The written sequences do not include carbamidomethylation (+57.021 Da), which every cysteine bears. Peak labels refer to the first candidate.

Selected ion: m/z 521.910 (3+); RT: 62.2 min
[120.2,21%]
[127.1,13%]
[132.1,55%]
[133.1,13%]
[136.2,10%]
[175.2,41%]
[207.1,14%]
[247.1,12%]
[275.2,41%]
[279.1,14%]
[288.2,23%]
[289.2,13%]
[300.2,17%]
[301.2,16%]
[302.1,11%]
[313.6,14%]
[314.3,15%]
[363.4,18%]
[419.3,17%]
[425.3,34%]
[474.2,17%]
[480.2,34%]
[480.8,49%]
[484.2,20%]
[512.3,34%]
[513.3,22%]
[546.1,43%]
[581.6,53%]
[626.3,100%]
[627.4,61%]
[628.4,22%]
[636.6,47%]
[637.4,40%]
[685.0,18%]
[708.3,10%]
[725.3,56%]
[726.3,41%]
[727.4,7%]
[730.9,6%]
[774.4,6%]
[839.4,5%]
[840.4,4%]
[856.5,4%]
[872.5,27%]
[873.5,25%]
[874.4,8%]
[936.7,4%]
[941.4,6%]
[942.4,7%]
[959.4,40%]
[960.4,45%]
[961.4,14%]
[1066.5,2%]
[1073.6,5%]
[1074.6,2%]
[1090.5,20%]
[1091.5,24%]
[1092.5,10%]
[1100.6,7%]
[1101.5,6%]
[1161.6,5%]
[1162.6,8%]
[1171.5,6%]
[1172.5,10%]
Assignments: 120.2 (imm(F)) | 175.2 (y1) | 247.1 (a2) | 275.2 (b2) | 288.2 (y2) | 363.4 (y6^2) | 425.3 (y3) | 474.2 (b4) | 480.2 (y8^2) | 484.2 (y12^3) | 512.3 (y4) | 546.1 (y9^2) | 581.6 (y10^2) | 626.3 (y5) | 725.3 (y12^2 or y6) | 839.4 (b7) | 872.5 (y7) | 941.4 (y8-H2O) | 942.4 (y8-NH3) | 959.4 (y8) | 1073.6 (y9-NH3) | 1074.6 (y9-NH3 iso1) | 1090.5 (y9) | 1161.6 (y10)
Sequence: NCQAMSFVNSHLR
Confidence: 99%
Modified residues: only the fixed ones
Elemental formula: C64H102N22O20S2
Monoisotopic mass: 1562.7082 Da
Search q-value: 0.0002
Source protein: Apolipoprotein Bb, tandem duplicate 1 isoform X1 (apobb.1, A0A8M2B7H0)
Residues: 567-579
Organism: Danio rerio
Neutral mass: 1562.708 Da
Order not shown by the fragments: none

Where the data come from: Organism: Danio rerio. The sample: material: extracellular vesicles. Proteolytic enzyme: trypsin. Instrument: LTQ Orbitrap; fragmentation: HCD. Fragments were measured at unit resolution, so match them within 0.5 m/z.